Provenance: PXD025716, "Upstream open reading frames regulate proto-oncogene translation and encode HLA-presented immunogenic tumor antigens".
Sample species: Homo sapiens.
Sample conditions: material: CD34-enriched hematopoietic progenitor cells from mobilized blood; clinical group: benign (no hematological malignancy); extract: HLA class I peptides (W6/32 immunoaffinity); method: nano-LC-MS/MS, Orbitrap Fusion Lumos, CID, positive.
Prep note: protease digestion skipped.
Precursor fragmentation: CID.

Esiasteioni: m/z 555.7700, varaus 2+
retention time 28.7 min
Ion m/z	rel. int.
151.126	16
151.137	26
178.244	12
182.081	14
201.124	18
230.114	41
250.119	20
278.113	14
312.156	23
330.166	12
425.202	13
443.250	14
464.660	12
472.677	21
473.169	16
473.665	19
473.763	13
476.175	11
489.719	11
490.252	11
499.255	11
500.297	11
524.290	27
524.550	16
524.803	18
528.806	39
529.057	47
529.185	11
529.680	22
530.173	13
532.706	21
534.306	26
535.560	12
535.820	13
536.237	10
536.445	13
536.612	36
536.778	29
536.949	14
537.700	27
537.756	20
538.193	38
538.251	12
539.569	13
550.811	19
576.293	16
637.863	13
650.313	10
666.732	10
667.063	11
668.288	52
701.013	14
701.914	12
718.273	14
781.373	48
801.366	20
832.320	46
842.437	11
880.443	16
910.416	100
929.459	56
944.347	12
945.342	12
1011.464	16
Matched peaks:
| m/z | ion |
|---|---|
| 182.081 | y1 |
| 201.124 | b2 |
| 312.156 | b3-18 |
| 330.166 | b3 |
| 425.202 | y3 |
| 443.250 | b4 |
| 536.237 | y4-17 |
| 668.288 | y5 |
| 781.373 | y6 |
| 801.366 | b7 |
| 910.416 | y7 |
| 929.459 | b8 |
| 1011.464 | y8 |
Interpretation: VTEIDQDKY - 0.99
Molecular formula: C48H75N11O19
Calculated mass: 1109.5241 Da
Precursor mass error: +1.2 ppm
Matched intensity: 29%
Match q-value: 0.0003
Organism: Homo sapiens
Precursor neutral mass: 1109.525 Da